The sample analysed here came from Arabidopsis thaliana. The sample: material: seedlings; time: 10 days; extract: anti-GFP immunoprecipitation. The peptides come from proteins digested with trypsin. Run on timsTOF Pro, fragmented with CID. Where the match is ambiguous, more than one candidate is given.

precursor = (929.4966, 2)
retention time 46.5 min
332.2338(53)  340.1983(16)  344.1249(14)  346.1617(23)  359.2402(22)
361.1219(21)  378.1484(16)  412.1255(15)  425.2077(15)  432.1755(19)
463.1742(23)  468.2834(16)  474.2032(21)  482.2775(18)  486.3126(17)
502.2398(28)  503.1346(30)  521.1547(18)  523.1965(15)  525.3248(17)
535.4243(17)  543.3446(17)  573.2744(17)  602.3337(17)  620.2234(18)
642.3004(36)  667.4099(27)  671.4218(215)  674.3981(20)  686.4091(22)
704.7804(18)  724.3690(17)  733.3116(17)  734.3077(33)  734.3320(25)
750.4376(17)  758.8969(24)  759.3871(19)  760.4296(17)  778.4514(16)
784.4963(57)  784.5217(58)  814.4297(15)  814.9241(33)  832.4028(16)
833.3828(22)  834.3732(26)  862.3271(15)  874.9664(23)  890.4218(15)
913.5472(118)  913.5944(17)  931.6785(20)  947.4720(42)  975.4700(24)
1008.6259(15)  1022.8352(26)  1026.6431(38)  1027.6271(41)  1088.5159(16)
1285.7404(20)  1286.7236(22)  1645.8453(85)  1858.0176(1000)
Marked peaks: 1858.0176 -> precursor, 671.4218 -> y6, 913.5472 -> y8, 1645.8453 -> y14, 784.4963 -> y7, 332.2338 -> y3, 1026.6431 -> y9, 814.9241 -> y14-NH3++, 502.2398 -> b4, 758.8969 -> y13++, 361.1219 -> EC(cam)A internal, 1285.7404 -> y11, 521.1547 -> EC(cam)AC(cam) internal, 733.3116 -> b6, 573.2744 -> b5, 814.4297 -> y14-H2O++, 1008.6259 -> y9-H2O
Best candidate: IVEC(cam)AC(cam)VIELPELKGK - almost certain
Elemental formula: C81H140N20O25S2
Theoretical neutral mass: 1856.9740 Da
Precursor error: +2.5 ppm
Cleavages seen: 10 of 15
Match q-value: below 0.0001
Residues the ladder does not order: I1-V2, P11-L13, K14-K16